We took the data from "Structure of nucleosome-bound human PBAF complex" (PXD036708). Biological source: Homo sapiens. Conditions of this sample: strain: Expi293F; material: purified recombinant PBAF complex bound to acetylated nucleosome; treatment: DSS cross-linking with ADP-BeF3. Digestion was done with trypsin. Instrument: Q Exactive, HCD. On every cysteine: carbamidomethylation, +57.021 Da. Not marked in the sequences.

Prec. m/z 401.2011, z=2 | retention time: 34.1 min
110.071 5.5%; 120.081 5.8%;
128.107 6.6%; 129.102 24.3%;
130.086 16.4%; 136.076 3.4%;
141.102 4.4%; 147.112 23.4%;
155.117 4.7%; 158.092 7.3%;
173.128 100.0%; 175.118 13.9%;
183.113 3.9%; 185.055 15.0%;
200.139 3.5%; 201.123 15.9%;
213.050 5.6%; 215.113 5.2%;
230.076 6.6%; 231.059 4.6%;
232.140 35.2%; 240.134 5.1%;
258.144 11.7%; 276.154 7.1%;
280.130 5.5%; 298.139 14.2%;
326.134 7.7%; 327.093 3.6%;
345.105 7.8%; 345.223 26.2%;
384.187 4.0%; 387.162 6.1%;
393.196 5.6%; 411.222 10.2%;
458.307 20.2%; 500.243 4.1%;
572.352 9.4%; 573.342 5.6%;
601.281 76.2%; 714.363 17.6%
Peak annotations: 129.10 y1-18, 130.09 y1-17, 147.11 y1, 173.13 a2, 183.11 b2-18, 185.06 internal N[Ammonia-loss]D-28, 201.12 b2, 213.05 internal N[Ammonia-loss]D, 258.14 y2-18, 276.15 y2, 280.13 b3-18, 298.14 b3, 326.13 internal LN[Ammonia-loss]D, 601.28 y5, 714.36 y6
Top candidate: SLN[Ammonia-loss]DLEK (75%)
Neutral mass: 800.388 Da